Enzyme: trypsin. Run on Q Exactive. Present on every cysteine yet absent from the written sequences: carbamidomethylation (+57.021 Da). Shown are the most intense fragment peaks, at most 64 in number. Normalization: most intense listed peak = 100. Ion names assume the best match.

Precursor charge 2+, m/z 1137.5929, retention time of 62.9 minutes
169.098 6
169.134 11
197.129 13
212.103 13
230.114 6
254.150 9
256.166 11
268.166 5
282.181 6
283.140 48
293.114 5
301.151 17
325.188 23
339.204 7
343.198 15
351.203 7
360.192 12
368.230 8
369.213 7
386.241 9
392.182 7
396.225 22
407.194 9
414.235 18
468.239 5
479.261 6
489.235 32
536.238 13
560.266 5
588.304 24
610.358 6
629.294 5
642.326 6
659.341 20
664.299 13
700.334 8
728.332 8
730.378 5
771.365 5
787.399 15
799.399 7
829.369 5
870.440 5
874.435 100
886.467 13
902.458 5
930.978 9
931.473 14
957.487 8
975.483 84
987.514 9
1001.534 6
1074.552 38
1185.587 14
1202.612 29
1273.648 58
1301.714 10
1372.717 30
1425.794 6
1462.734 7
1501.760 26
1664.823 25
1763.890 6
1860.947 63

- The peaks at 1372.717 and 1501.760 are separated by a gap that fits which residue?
  The distance between the peaks is 129.043, which fits the residue mass of glutamate (E), 129.043.

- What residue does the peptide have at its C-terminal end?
  The residue is lysine (K).

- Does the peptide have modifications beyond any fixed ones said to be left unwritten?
  No reportable modification.

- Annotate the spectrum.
  - y7, 874.435
- y8, 975.483
- y16, 1860.947
- y11, 1273.648
- y9, 1074.552
- int. PVYE, 489.235
- y12, 1372.717
- y10, 1202.612
- y13, 1501.760
- y14, 1664.823
- int. PVYEV, 588.304
- b4-H2O, 325.188
- b5-H2O, 396.225
- int. PVYEVA, 659.341
- b5, 414.235
- b4, 343.198
- y16^2 isotope, 931.473
- y10-NH3, 1185.587
- y4, 536.238
- int. PV, 197.129
- y5, 664.299
- int. PVY, 360.192
- int. PV-CO, 169.134
- b3, 256.166
- y16^2, 930.978
- a5, 386.241
- y3, 407.194
- int. PLQEME, 728.332
- int. PLQ, 339.204
- int. VYE, 392.182
- int. LSAP, 369.213
- y15, 1763.890
- int. AP, 169.098
- b10, 1001.534
- b7, 610.358
- int. YE, 293.114
- int. PLQE, 468.239
- b9, 902.458
- int. APV, 268.166

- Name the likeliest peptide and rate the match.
  AALSAPVYEVAQVTPLQEMEK
Confidence: firm, 99%
Lower-ranked matches: none

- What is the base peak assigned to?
  The peak at m/z 874.435 is assigned to y7, which represents the last 7 residues (PLQEMEK), charge 1+.

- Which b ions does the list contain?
  b3, b4, b5, b7, b9 and b10.